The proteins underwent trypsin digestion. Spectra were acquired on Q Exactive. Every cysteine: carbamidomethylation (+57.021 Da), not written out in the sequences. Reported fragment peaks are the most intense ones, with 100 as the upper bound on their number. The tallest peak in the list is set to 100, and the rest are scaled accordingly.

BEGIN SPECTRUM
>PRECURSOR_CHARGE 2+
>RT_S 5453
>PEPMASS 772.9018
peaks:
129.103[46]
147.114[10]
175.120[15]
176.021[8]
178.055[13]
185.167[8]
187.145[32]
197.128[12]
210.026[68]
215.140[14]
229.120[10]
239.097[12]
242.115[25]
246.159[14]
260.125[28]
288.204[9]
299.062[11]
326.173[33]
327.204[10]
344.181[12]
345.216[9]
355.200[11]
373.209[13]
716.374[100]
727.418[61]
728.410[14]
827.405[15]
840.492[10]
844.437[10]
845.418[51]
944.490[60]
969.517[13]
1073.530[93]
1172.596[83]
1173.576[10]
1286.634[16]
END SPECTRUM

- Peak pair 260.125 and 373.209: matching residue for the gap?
  Observed 113.084, residue mass 113.084, matched to leucine or isoleucine (L/I).

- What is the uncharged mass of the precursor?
  1543.789 Da = 2 × (m/z − 1.00728).

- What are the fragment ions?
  {"y1 +R": 175.120, "y2 +A": 246.159, "y6": 716.374, "y7 +E": 845.418, "y8 +V": 944.490, "y10 +VE": 1172.596, "b3 +TGT": 260.125, "b4 +I": 373.209, "y7-H2O": 827.405, "b3-H2O": 242.115, "b4-H2O": 355.200, "a4": 345.216, "internal TI-CO": 187.145, "internal TI-H2O": 197.128, "internal TI": 215.140, "internal VE": 229.120, "internal VEP": 326.173}

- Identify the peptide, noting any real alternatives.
  TGTIVEVEPFPEAR - 0.99

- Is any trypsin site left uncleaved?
  Count: 0.